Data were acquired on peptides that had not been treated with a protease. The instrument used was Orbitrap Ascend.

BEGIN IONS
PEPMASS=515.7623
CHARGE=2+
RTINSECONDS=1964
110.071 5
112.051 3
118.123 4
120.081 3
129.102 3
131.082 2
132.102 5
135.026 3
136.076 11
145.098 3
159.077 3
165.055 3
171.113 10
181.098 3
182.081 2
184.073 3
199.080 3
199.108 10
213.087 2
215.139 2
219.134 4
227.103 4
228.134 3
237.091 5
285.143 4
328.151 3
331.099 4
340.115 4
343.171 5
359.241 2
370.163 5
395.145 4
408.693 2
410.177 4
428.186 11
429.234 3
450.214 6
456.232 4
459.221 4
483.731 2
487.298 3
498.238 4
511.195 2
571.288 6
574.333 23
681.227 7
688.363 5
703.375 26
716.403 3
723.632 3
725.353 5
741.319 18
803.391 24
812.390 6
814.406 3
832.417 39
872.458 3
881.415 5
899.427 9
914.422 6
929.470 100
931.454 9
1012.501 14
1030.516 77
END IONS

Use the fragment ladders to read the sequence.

Precursor record: m/z 515.7623 | charge 2+ | neutral mass 1029.510 Da.

y ions in order from the C-terminus, measured from water plus a proton (19.018):
y1 132.102: +113.084 = L/I
y3 359.241: +227.139 = a gap, perhaps A + R, or L/I + N, or Q + V
y4 487.298: +128.057 = Q
y5 574.333: +87.035 = S
y6 703.375: +129.042 = E
y7 832.417: +129.042 = E
y8 929.470: +97.053 = P
Remaining mass between the last y ion and MH+: 101.05 = T

b series, read from the N-terminus, starting from a proton (1.007):
b2 199.108: +198.101 = a gap, perhaps P + T
b3 328.151: +129.043 = E
b 899.427: +571.276 = a gap, left open
What remains between the final b ion and the whole peptide (MH+, less water)? 113.08 = L/I

That gives TPEESQ{227.139}L; these steps do not settle the rest. Any L could be I.

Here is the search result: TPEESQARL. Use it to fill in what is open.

227.139 Da is AR, whose residues add up to 227.138.
Calculated mass 1029.509 Da; observed 1029.510 Da.

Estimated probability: 0.99
Marked peaks: 132.102 [y1]; 359.241 [y3]; 487.298 [y4]; 574.333 [y5]; 703.375 [y6]; 832.417 [y7]; 929.470 [y8]; 199.108 [b2]; 328.151 [b3]; 899.427 [b8]; 450.214 [b8^2+]; 814.406 [y7-H2O]; 456.232 [y8-H2O^2+]; 181.098 [b2-H2O]; 881.415 [b8-H2O]; 171.113 [a2]; 1030.516 [prec]; 227.103 [int(PE)]